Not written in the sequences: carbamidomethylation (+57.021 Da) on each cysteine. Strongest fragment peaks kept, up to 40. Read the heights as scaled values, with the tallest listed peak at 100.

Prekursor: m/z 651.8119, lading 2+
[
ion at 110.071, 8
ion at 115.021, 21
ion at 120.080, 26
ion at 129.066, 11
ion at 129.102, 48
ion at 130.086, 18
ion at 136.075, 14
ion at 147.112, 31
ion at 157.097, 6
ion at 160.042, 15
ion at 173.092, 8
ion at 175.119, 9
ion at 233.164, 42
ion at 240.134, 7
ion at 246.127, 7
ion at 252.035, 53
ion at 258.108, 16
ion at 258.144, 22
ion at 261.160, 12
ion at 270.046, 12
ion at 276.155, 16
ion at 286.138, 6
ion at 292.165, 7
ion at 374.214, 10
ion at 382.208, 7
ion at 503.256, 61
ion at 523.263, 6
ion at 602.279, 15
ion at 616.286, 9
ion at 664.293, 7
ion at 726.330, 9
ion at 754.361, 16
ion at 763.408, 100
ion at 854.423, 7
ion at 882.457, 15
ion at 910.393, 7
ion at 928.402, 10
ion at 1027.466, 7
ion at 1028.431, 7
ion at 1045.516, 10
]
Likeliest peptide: AGEYKDYTVEK
Estimated confidence: 0.99
Monoisotopic mass: 1301.6139 Da; Backbone bonds with an ion: 8 of 10; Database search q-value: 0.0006; Measured neutral mass: 1301.609 Da; Residues whose order the peaks leave open: A1-G2, Y7-T8
Peak labels: b(2) at 129.066, y(1)-H2O at 129.102, y(1)-NH3 at 130.086, Y immonium at 136.075, y(1) at 147.112, b(3) at 258.108, y(2)-H2O at 258.144, y(2) at 276.155, y(8)++ at 523.263, b(6) at 664.293, y(6) at 754.361, y(7) at 882.457, b(8)-H2O at 910.393, b(8) at 928.402, b(9) at 1027.466, y(8) at 1045.516

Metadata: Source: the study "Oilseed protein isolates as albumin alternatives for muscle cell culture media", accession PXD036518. Recorded for this sample: organism: Brassica napus; material: rapeseed protein isolate; extract: alkaline extraction, acid precipitation, soluble at pH 7.2, ultrafiltration 3 kDa. The proteins underwent trypsin digestion. Tandem mass spectra were obtained on Orbitrap Exploris 480 by means of HCD fragmentation.